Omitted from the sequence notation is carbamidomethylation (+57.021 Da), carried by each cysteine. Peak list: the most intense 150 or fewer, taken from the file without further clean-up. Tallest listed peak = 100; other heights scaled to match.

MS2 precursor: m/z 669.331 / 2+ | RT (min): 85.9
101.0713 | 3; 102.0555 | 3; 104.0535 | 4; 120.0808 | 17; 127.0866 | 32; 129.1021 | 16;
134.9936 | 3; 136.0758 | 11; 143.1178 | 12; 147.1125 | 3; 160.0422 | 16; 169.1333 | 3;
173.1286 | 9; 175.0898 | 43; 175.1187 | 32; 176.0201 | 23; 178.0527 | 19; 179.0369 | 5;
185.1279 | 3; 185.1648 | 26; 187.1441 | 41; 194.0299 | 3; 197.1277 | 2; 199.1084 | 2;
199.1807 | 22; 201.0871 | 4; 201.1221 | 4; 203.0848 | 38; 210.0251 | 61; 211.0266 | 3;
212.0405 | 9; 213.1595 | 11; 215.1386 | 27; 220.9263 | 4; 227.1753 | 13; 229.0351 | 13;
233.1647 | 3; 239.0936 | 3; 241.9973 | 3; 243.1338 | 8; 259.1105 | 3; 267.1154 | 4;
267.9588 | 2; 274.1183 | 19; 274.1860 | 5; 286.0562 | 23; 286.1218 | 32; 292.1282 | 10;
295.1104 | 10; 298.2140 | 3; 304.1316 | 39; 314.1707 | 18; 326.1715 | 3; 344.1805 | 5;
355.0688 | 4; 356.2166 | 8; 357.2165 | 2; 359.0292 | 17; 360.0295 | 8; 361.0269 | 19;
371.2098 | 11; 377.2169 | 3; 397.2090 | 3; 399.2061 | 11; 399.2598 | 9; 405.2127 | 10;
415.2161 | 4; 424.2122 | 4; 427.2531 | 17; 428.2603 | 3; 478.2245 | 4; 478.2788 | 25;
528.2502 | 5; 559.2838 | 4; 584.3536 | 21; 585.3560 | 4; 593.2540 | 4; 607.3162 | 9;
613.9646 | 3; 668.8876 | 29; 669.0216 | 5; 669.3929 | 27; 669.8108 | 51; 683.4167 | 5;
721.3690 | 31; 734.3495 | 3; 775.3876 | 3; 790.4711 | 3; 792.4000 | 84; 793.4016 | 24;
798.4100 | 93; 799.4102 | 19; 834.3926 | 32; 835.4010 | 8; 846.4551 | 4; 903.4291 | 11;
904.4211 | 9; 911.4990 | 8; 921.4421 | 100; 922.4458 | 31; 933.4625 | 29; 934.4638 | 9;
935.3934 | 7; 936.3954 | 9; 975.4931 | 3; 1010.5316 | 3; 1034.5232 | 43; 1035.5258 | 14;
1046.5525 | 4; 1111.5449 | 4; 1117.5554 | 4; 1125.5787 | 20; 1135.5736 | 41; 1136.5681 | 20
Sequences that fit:
* AMTLEANEGFVR - 99%
Monoisotopic mass: 1336.6445 Da | Bonds covered: 9 of 11 | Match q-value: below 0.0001 | Protein's organism: Pseudomonas aeruginosa
Assignments:
175.1187	y1
274.1860	y2
478.2788	y4
607.3162	y5
721.3690	y6
792.4000	y7
921.4421	y8
1034.5232	y9
1135.5736	y10
203.0848	b2
304.1316	b3
903.4291	y8-H2O
904.4211	y8-NH3
1117.5554	y10-H2O
559.2838	y10-H2O++
286.1218	b3-H2O
399.2061	b4-H2O
528.2502	b5-H2O
175.0898	a2
314.1707	int(LEA)
326.1715	int(TLE-H2O)
344.1805	int(TLE)
415.2161	int(TLEA)
102.0555	imm(E)
104.0535	imm(M)
120.0808	imm(F)
793.4016	y7 M+1
922.4458	y8 M+1
1035.5258	y9 M+1
1136.5681	y10 M+1

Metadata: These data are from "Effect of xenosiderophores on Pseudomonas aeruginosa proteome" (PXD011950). The sample was obtained from Pseudomonas aeruginosa PAO1. Recorded for this sample: strain: PAO1; material: cell lysate; medium: iron-starvation medium. Enzyme used for proteolysis: trypsin. MS instrument: Q Exactive.